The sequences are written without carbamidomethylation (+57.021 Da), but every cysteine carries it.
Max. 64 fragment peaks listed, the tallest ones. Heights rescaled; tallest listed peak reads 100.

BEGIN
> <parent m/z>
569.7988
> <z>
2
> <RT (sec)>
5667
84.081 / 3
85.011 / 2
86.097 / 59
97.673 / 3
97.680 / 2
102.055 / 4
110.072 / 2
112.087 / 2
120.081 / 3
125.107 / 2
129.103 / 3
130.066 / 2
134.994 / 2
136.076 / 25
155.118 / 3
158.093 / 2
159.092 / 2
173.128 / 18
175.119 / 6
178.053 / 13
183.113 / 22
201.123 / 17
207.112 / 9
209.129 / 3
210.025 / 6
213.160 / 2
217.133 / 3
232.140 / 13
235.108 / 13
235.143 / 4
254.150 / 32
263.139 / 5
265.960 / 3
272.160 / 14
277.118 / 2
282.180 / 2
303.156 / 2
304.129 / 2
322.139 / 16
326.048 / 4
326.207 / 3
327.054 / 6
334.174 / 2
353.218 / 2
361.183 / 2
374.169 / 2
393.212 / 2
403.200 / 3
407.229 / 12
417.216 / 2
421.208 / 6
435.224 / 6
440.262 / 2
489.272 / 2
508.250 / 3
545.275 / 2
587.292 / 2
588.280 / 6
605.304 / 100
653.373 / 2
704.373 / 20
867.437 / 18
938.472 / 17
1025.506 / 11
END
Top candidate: LSAYVPFEGR
Match confidence: 0.99
Could also be: none in contention
Mods: none
Molecular formula: C53H79N13O15
Monoisotopic mass: 1137.5819 Da
Error: +1.0 ppm
Protein: Mitochondrial RNA binding complex 1 subunit (LtaPh_3327400, A0A640KWS6)
Residues: 811-820
Neutral mass: 1137.583 Da
Order not shown by the fragments: none
Fragment annotation:
175.119 → y1
232.140 → y2
361.183 → y3
508.250 → y4
605.304 → y5
303.156 → y5^2
704.373 → y6
867.437 → y7
938.472 → y8
1025.506 → y9
201.123 → b2
272.160 → b3
435.224 → b4
158.093 → y1-17
587.292 → y5-18
588.280 → y5-17
183.113 → b2-18
254.150 → b3-18
417.216 → b4-18
173.128 → a2
407.229 → a4
207.112 → int. AY-28
235.108 → int. AY
235.143 → int. YV-28
263.139 → int. YV
277.118 → int. FE
304.129 → int. SAY-18
322.139 → int. SAY
334.174 → int. AYV
374.169 → int. PFE
421.208 → int. SAYV
86.097 → Imm-L/I
102.055 → Imm-E
112.087 → Imm-R-17
120.081 → Imm-F
136.076 → Imm-Y

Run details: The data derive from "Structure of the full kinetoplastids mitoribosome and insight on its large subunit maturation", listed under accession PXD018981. Organisms in this study: Leishmania tarentolae and Trypanosoma cruzi cruzi. The digest was prepared with trypsin. The fragmentation method was HCD, and the measurements were made on Q Exactive.